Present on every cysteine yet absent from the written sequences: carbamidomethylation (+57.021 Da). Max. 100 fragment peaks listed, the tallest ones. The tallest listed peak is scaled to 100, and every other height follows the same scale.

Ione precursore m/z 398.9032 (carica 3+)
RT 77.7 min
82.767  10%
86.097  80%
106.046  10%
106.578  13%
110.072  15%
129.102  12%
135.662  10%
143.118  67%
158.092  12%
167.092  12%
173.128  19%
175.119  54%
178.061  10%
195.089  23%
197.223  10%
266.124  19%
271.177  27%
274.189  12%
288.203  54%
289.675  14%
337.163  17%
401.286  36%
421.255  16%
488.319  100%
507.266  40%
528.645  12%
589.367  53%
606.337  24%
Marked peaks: 86.097 (Imm-L/I) | 110.072 (Imm-H) | 143.118 (a2) | 158.092 (y1-NH3) | 167.092 (GH-CO internal) | 175.119 (y1) | 195.089 (GH internal) | 266.124 (GHA internal) | 271.177 (y2-NH3) | 288.203 (y2) | 337.163 (GHAA internal) | 401.286 (y3) | 488.319 (y4) | 507.266 (b6) | 589.367 (y5) | 606.337 (b7)
Leading candidate: GIGHAAVTSILR
Confidence: 0.99
Could also be: n/a
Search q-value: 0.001 | Residues whose order the peaks leave open: G1-A6

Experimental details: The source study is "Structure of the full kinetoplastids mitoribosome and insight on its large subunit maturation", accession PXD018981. Species in the dataset: Leishmania tarentolae and Trypanosoma cruzi cruzi. Cryo-EM study of mitoribosomes purified from the kinetoplastid parasites Leishmania tarentolae and Trypanosoma cruzi. Proteomics of the purified mitoribosome samples identifies their protein composition. The two species are analysed separately, without a treatment comparison. The digest was prepared with trypsin. The instrument in this experiment was Q Exactive.